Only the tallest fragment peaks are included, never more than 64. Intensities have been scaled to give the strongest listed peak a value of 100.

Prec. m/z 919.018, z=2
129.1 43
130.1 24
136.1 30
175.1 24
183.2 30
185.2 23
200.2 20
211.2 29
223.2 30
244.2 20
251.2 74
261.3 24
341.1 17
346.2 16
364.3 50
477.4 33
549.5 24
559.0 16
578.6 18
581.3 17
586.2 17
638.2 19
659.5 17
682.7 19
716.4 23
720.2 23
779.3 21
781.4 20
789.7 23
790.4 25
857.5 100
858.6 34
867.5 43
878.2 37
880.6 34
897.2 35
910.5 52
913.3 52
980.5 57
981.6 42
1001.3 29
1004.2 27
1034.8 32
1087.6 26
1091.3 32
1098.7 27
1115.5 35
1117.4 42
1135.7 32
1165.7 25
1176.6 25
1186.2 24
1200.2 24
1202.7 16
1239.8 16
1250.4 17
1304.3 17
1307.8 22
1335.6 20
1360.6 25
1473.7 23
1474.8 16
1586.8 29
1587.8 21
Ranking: {"HLIIENFIPLEEKNK": 0.99}
Mods: none | Formula: C85H137N21O24 | Calculated mass: 1836.0145 Da | Intensity explained: 39% | Cleavages seen: 7 of 14 | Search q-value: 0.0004 | Source protein: Kinesin-like protein KIF3B (Kif3b, Q61771) | Location: 584-598 | Observed mass: 1836.021 Da
Matched peaks:
y1-18 129.1
a2 223.2
y2-17 244.2
b2 251.2
y2 261.3
b3-18 346.2
b3 364.3
b4 477.4
y7 857.5
y7 13C 858.6
b7 867.5
b8 980.5
b8 13C 981.6
y9 1117.4
y11 1360.6
y12 1473.7
y12 13C 1474.8
y13 1586.8
y13 13C 1587.8

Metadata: Source species: Mus musculus. Conditions of this sample: strain: Swiss; material: brain synaptic membrane fraction; time: postnatal day 15. The peptides come from proteins digested with trypsin. Spectra from Orbitrap Fusion, fragmentation method HCD. Fragment tolerance: 0.5 m/z.